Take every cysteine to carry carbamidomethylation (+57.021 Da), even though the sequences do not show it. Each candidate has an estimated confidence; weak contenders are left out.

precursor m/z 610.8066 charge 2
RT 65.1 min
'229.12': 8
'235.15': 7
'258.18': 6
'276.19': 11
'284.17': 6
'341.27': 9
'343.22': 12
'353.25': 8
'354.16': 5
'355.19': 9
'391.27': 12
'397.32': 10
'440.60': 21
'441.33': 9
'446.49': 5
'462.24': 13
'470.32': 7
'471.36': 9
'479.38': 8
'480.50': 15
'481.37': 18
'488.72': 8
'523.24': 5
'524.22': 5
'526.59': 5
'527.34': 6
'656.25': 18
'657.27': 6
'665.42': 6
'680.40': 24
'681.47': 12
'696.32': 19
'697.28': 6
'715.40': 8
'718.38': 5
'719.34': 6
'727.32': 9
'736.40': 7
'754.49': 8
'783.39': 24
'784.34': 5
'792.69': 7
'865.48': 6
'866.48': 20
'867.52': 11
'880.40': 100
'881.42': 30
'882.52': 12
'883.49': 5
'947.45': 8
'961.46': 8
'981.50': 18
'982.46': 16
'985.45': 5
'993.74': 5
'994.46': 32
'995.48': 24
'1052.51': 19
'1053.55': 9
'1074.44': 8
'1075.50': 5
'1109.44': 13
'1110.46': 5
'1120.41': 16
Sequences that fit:
- APADWDAPHIK: 99%
Modifications: none
Intensity explained: 27%
Cleavages seen: 9 of 10
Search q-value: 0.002
Source protein: GMP synthase [glutamine-hydrolyzing] (guaA, Q6MLD2)
Species: Bdellovibrio bacteriovorus
Order not shown by the fragments: A1-P2
Fragment matches: 680.40 (y6), 866.48 (y7), 1052.51 (y9), 656.25 (b6), 981.50 (y8), 481.37 (b9^2), 681.47 (y6 13C), 867.52 (y7 13C), 397.32 (y3), 727.32 (b7), 355.19 (b4), 1053.55 (y9 13C), 1074.44 (b10), 961.46 (b9), 657.27 (b6 13C), 524.22 (b5-NH3), 1075.50 (b10 13C), 523.24 (b5-H2O)

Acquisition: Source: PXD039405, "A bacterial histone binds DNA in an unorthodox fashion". Conditions of this sample: organism: Bdellovibrio bacteriovorus; material: cells; extract: sucrose gradient top fraction (soluble cytosolic proteins); method: LTQ Orbitrap Velos, CID, 120 min stepped gradient. The digesting enzyme was trypsin. Which fragmentation method? CID. Fragment tolerance: 0.5 m/z.